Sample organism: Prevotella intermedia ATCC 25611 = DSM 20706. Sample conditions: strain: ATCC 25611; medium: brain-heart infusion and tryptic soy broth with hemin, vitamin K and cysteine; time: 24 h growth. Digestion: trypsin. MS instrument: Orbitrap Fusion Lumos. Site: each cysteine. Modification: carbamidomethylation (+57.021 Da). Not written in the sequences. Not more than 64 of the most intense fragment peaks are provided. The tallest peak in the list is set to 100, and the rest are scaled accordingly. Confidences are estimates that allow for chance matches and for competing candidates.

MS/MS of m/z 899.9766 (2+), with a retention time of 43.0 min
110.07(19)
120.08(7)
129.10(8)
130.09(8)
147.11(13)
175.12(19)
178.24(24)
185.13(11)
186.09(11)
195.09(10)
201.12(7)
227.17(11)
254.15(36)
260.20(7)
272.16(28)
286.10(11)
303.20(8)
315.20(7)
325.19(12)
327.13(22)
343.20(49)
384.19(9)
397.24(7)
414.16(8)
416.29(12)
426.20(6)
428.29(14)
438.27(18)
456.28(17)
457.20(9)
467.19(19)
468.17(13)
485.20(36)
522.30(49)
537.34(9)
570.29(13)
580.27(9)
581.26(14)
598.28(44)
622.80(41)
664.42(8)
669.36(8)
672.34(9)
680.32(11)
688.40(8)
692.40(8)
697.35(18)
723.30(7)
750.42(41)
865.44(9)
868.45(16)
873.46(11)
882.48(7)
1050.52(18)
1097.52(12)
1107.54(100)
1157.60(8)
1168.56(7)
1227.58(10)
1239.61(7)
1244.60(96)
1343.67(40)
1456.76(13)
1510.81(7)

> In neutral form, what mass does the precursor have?
In daltons, 1797.939, from (m/z − 1.00728) × 2.

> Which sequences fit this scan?
* GTLALVHGNADIDFSLR, 99%

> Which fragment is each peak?
175.12 y1
522.30 y4
750.42 y6
865.44 y7
1050.52 y9
1107.54 y10
1244.60 y11
622.80 y11++
1343.67 y12
672.34 y12++
1456.76 y13
272.16 b3
343.20 b4
456.28 b5
692.40 b7
1227.58 y11-NH3
254.15 b3-H2O
325.19 b4-H2O
438.27 b5-H2O
537.34 b6-H2O
315.20 a4
428.29 a5
664.42 a7
185.13 LA internal
186.09 NA internal
195.09 HG internal
201.12 SL internal
110.07 immonium H
120.08 immonium F

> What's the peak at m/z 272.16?
The signal at m/z 272.16 corresponds to b3, namely the first 3 residues (GTL), charge 1+.

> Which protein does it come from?
DUF490 domain-containing protein (CTM58_12605, A0A2M8TRI5), residues 398 to 414 (other genes whose proteins hold it: 12).

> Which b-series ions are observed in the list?
b3, b4, b5 and b7.

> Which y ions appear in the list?
y1, y4, y6, y7, y9, y10, y11, y12 and y13.